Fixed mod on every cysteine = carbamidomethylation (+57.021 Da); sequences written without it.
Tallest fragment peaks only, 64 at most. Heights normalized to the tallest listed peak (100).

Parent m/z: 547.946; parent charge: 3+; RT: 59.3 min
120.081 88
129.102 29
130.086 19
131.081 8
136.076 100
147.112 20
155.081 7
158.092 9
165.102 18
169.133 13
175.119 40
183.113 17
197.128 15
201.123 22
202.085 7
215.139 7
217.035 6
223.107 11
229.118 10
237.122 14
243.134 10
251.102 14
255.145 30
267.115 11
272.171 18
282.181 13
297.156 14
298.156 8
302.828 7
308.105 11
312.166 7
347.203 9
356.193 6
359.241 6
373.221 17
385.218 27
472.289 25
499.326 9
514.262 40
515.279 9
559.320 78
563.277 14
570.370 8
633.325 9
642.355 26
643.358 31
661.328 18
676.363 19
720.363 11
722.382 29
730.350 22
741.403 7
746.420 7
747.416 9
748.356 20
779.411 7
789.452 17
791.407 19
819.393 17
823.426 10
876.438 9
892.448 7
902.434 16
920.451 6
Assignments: 136.076 (Y immonium); 120.081 (F immonium); 559.320 (y5); 514.262 (b4); 175.119 (y1); 255.145 (y2-NH3); 722.382 (y6); 385.218 (b3); 472.289 (y4); 730.350 (b6-H2O); 201.123 (int. VT); 748.356 (b6); 791.407 (a7); 661.328 (b5); 272.171 (y2); 183.113 (int. VT-H2O); 373.221 (y3); 819.393 (b7); 902.434 (b8-H2O); 251.102 (int. YS); 223.107 (int. YS-CO); 720.363 (a6); 229.118 (int. ID); 823.426 (y7); 158.092 (y1-NH3); 892.448 (a8); 920.451 (b8); 356.193 (y3-NH3)
Sequence: RIDEFSATYSVTPR, probability 0.99
Formula: C72H112N20O24; Bond coverage: 11 of 13; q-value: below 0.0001; Source protein: DNA-binding protein (PMI0154, B4EU92); Position in protein: 151-164; Species: Proteus mirabilis; Precursor neutral mass: 1640.816 Da; Stretches of unproven order: R1-D3

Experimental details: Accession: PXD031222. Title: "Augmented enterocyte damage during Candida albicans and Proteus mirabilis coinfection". The study's record names Candida albicans and Proteus mirabilis HI4320. Protease for the digest: trypsin. For these measurements the instrument was Q Exactive HF.